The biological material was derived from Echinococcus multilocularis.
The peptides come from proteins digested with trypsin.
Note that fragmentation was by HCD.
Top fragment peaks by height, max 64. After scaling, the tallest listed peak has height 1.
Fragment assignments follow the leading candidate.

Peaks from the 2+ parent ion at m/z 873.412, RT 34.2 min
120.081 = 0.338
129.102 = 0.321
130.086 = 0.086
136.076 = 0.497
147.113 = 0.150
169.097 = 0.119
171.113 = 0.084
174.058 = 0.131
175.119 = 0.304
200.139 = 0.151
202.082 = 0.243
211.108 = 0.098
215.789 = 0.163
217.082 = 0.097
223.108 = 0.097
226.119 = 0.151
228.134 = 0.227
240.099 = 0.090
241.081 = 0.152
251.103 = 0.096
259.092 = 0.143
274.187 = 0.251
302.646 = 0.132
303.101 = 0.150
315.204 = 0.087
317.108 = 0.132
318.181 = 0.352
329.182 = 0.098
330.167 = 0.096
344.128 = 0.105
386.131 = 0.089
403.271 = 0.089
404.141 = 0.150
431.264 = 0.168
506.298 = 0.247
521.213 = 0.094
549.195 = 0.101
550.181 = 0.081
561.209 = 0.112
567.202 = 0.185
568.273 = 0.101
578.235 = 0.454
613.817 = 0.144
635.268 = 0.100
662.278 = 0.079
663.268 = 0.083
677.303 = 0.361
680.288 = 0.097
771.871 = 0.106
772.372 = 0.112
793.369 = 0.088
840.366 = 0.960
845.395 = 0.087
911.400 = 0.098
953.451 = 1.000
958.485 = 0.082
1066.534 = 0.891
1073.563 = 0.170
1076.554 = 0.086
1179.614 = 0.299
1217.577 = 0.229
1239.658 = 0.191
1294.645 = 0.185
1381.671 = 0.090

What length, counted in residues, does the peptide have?
15 residues long.

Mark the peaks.
175.119	y1 +R
521.213	y4 +C[Carbamidomethyl]GE
578.235	y5 +G
677.303	y6 +V
840.366	y7 +Y
953.451	y8 +I
1066.534	y9 +I
1179.614	y10 +I
1294.645	y11 +D
1381.671	y12 +S
251.103	b2 +YS
567.202	b5 +NSD
680.288	b6 +I
793.369	b7 +I
561.209	y5-NH3
549.195	b5-H2O
550.181	b5-NH3
662.278	b6-H2O
663.268	b6-NH3
223.108	a2
202.082	int(SN)
317.108	int(NSD)
404.141	int(SNSD)
136.076	immonium Y

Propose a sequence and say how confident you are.
YSNSDIIIYVGC[Carbamidomethyl]GER
Certainty: 0.99